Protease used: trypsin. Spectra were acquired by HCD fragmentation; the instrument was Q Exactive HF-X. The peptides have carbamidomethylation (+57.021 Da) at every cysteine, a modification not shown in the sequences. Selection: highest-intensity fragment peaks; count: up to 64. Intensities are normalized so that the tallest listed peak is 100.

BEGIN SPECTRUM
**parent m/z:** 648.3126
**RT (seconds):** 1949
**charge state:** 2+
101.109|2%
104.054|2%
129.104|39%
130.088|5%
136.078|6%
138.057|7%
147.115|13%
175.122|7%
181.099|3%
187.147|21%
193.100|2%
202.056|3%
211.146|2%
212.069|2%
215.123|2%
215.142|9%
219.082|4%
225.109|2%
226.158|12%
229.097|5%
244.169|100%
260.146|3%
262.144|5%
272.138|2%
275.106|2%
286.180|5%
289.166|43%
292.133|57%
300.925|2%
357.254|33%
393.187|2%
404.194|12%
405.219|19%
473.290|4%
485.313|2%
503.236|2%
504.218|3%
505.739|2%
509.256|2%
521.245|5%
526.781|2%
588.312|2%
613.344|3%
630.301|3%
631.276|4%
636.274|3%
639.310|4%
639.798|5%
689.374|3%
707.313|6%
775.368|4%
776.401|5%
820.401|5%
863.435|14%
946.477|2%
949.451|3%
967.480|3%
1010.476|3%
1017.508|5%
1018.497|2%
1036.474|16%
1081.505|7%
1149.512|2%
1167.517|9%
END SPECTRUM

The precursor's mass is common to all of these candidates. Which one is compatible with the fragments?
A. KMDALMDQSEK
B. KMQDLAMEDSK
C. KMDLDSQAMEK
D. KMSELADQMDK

D fits best.

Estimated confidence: almost certain, 99%
Annotated peaks: 101.109 -> a1; 104.054 -> immonium M; 129.104 -> y1-H2O; 130.088 -> y1-NH3; 147.115 -> y1; 260.146 -> b2; 262.144 -> y2; 393.187 -> y3; 503.236 -> y4-H2O; 504.218 -> y4-NH3; 521.245 -> y4; 636.274 -> y5; 639.310 -> p-H2O 2+; 639.798 -> p-NH3 2+; 707.313 -> y6; 775.368 -> b7; 820.401 -> y7; 949.451 -> y8; 1036.474 -> y9; 1149.512 -> b10; 1167.517 -> y10
Further peaks fit a co-eluting peptide: TIAM[Oxidation]SSTDGLQR, charge 2, m/z 648.33; its peaks: 175.122 -> y1; 215.142 -> b2; 286.180 -> b3; 473.290 -> y4; 776.401 -> y7; 863.435 -> y8; 1010.476 -> y9; 1081.505 -> y10